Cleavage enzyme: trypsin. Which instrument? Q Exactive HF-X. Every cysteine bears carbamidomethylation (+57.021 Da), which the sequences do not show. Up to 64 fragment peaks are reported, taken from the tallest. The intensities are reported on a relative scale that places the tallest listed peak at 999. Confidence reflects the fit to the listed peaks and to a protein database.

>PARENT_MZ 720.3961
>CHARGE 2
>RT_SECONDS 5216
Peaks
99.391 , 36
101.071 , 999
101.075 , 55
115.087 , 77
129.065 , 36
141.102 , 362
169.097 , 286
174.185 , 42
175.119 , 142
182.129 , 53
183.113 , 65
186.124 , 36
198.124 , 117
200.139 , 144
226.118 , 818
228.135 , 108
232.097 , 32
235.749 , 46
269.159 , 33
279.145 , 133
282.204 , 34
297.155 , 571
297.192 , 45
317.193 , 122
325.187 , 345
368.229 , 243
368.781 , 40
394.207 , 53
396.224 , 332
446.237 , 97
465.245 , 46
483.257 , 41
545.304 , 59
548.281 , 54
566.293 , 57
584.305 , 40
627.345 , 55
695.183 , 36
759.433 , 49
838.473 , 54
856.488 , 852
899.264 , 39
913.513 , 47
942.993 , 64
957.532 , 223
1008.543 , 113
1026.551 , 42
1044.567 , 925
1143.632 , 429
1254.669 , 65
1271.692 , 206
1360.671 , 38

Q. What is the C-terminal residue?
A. Arginine [R].

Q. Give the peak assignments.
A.
101.071: imm. Q
141.102: a(2)+
169.097: b(2)+
175.119: y(1)+
198.124: internal PQ-CO
200.139: internal QV-CO
226.118: internal PQ
228.135: internal QV
269.159: a(3)+
279.145: b(3)-H2O+
297.155: b(3)+
317.193: y(3)+
325.187: internal PQV
368.229: a(4)+
396.224: b(4)+
446.237: y(4)+
465.245: b(5)-H2O+
483.257: b(5)+
545.304: y(5)+
566.293: b(6)-H2O+
584.305: b(6)+
627.345: y(12)-H2O++
759.433: y(7)+
838.473: y(8)-H2O+
856.488: y(8)+
957.532: y(9)+
1026.551: y(10)-H2O+
1044.567: y(10)+
1143.632: y(11)+
1254.669: y(12)-NH3+
1271.692: y(12)+

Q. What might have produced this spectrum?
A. APQVSTPTLVEAAR, 99%